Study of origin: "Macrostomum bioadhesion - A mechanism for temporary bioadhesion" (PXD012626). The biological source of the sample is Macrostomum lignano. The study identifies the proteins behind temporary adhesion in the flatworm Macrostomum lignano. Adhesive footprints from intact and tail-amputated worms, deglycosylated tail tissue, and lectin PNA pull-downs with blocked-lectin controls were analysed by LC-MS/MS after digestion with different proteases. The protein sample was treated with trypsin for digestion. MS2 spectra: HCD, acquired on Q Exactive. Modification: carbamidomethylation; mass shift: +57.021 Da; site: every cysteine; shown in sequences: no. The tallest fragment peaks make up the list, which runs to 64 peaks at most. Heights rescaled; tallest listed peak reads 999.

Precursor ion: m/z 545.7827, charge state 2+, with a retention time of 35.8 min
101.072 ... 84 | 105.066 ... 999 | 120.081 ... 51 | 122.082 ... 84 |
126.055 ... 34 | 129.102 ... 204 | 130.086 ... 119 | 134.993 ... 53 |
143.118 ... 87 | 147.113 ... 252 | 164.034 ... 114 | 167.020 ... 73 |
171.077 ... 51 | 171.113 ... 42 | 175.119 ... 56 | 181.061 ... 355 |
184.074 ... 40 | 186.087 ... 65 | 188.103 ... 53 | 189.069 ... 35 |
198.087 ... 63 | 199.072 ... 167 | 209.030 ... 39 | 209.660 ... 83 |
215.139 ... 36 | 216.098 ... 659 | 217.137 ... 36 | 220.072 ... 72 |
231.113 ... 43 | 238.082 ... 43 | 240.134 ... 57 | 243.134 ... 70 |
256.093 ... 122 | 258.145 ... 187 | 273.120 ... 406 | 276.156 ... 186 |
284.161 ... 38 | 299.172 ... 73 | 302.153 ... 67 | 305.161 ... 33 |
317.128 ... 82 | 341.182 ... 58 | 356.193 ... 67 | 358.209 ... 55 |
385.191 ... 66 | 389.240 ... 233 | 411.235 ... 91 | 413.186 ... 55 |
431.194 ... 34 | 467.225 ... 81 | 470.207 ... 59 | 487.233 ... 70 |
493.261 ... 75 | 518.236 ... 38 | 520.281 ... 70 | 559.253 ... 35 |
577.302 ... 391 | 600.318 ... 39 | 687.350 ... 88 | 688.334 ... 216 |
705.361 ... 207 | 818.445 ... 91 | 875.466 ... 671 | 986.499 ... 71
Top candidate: SQGLQGMLEK
Posterior probability: 0.99
Modified residues: none | Molecular formula: C45H79N13O16S | Residues the ladder does not order: S1-Q2
Peak assignments: y1 +K (147.113), y2 +E (276.156), y3 +L (389.240), y4 +M (520.281), y5 +G (577.302), y6 +Q (705.361), y7 +L (818.445), y8 +G (875.466), b2 +SQ (216.098), b3 +G (273.120), y1-H2O (129.102), y1-NH3 (130.086), y2-H2O (258.145), y6-H2O (687.350), y6-NH3 (688.334), y9-NH3 (986.499), y9-H2O++ (493.261), b2-H2O (198.087), b2-NH3 (199.072), b3-NH3 (256.093), a2 (188.103), int GL-CO (143.118), int GL (171.113), int QG (186.087), int GM (189.069), int LE-CO (215.139), int LE (243.134), int QGL (299.172), int GML (302.153), int QGM (317.128), int GLQG (356.193), int GMLE (431.194), Q immonium (101.072)